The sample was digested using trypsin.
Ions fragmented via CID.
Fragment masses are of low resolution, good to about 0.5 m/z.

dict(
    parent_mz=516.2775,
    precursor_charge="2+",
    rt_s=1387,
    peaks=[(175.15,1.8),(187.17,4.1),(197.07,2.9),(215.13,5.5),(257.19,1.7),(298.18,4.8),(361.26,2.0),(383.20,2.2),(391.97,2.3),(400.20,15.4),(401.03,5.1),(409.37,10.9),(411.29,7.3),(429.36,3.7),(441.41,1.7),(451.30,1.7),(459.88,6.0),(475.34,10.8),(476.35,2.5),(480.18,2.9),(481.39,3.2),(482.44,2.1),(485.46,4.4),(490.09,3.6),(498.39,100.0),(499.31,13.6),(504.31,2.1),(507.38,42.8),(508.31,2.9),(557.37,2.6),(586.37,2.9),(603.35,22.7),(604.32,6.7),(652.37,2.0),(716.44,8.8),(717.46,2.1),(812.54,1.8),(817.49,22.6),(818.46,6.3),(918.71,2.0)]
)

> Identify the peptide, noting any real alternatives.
{"LTTIQNADR": "99%"}

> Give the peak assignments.
175.15,y1
187.17,a2
215.13,b2
298.18,b3-H2O
361.26,y3
400.20,y7-H2O²⁺
409.37,y7²⁺
411.29,b4-H2O
429.36,b4
459.88,y8²⁺
475.34,y4
476.35,y4 isotope
507.38,precursor-H2O²⁺
557.37,b5
586.37,y5-NH3
603.35,y5
604.32,y5 isotope
716.44,y6
717.46,y6 isotope
817.49,y7
818.46,y7 isotope

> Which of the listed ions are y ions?
y1, y3, y4, y5, y6, y7 and y8.